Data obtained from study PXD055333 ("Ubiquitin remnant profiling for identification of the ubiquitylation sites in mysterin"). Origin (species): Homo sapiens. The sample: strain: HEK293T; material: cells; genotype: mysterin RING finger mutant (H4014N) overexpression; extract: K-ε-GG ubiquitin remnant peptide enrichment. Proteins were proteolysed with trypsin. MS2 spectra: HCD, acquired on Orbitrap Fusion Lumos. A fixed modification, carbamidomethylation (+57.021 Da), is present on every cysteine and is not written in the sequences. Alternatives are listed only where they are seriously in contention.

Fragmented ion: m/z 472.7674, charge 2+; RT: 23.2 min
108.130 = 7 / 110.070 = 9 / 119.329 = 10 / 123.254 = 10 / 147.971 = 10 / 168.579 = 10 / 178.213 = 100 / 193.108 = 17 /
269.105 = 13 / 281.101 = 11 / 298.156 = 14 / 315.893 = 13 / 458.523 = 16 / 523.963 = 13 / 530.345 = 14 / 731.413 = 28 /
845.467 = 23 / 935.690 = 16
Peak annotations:
y3	530.345
y5	731.413
y6	845.467
Proposed peptide: VNSNK[+114.0429]LR
ID confidence: 0.98
Formula: C38H69N15O13 | Monoisotopic mass: 943.5199 Da | Explained intensity: 19% | Bonds covered: 3 of 6 | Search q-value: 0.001 | Protein: Transcription termination factor 2 (TTF2, Q9UNY4) | Protein's organism: Homo sapiens